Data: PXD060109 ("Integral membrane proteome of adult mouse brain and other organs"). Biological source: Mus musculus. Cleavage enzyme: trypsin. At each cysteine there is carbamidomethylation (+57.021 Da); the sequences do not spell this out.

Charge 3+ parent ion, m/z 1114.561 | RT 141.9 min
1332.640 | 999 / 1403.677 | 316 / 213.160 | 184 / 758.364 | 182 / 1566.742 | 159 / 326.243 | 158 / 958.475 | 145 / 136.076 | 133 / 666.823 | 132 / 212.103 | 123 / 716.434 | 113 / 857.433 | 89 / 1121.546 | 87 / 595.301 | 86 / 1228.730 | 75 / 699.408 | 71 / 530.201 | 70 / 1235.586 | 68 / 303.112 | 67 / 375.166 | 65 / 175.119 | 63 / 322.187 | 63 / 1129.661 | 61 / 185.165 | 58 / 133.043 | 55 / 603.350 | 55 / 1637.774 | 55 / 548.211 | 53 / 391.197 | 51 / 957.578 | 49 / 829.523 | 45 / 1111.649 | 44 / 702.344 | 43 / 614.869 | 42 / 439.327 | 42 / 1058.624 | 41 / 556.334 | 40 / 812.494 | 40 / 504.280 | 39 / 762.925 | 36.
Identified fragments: {"y1 +R": 175.119, "y2 +F": 322.187, "y4 +CI": 595.301, "y5 +Y": 758.364, "y6 +V": 857.433, "y7 +T": 958.475, "y8 +Y": 1121.546, "y9 +N": 1235.586, "y10 +P": 1332.640, "y10++": 666.823, "y11 +A": 1403.677, "y11++": 702.344, "y12 +Y": 1566.742, "y13 +A": 1637.774, "b2 +VL": 213.160, "b3 +I": 326.243, "b4 +L": 439.327, "b6 +NY": 716.434, "b7 +L": 829.523, "b8 +Q": 957.578, "b9 +T": 1058.624, "b10 +A": 1129.661, "b11 +V": 1228.730, "b6-NH3": 699.408, "b7-NH3": 812.494, "b10-H2O": 1111.649, "a2": 185.165, "int(PN)": 212.103, "int(CAA)": 303.112, "int(PNY)": 375.166, "int(LNY)": 391.197, "int(ILNY)": 504.280, "Imm-C(cam)": 133.043, "Imm-Y": 136.076}
Proposed sequence: VLILNYLQTAVSGTCAAYAPNYTVYCIFR (prob. 99%)
Chemical formula: C153H233N37O43S2
Bond coverage: 21 of 28
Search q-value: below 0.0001
Species: Mus musculus
Residues whose order the peaks leave open: V1-L2, N5-Y6, S12-A16, C26-I27